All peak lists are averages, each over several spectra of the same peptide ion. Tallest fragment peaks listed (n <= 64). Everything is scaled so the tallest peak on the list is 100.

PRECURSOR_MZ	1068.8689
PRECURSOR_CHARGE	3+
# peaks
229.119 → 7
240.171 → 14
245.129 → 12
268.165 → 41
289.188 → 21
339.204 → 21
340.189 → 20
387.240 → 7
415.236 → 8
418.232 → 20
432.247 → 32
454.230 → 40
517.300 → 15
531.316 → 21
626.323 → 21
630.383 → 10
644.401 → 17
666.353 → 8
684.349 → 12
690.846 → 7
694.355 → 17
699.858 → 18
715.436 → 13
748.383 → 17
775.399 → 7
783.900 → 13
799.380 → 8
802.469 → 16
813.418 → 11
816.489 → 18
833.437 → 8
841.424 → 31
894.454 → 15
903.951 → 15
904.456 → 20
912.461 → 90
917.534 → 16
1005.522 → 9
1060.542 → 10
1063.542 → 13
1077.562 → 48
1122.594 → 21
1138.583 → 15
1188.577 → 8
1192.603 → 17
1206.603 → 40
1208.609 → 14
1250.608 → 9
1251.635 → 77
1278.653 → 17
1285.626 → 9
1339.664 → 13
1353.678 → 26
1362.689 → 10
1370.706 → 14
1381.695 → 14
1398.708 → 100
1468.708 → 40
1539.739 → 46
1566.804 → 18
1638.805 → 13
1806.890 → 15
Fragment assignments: 289.188: y3; 432.247: y4; 531.316: y5; 644.401: y6; 715.436: y7; 816.489: y8; 917.534: y9; 1077.562: y10; 1206.603: y11; 1353.678: y12; 1468.708: y13; 1539.739: y14; 1638.805: y15; 1806.890: y17; 903.951: y17++; 229.119: b2; 694.355: b7; 841.424: b8; 912.461: b9; 1122.594: b11; 1251.635: b12; 626.323: b12++; 1398.708: b13; 699.858: b13++; 748.383: b14++; 1566.804: b15; 783.900: b15++; 833.437: b16++; 1060.542: y10-NH3; 894.454: b9-H2O; 690.846: b13-H2O++; 666.353: a7; 813.418: a8; 1370.706: a13; 245.129: internal FP; 268.165: internal PAV; 339.204: internal PAVA; 340.189: internal PLE; 415.236: internal FPAV; 454.230: internal PAVAD; 904.456: y17++ isotope
Assignment: LDGASLHFAPLEFPAVADFEC[Carbamidomethyl]TTALVE[Methyl]AAK - high
Formula: C146H222N34O45S; Theoretical neutral mass: 3203.5849 Da; Cleavages seen: 21 of 29; Protein match: Uridine phosphorylase (udp, P12758); Residues: 116-145; Order not shown by the fragments: L1-D2, G3-H7, P10-L11, A28-K30

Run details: Species sampled: Escherichia coli. Fragmentation type: HCD.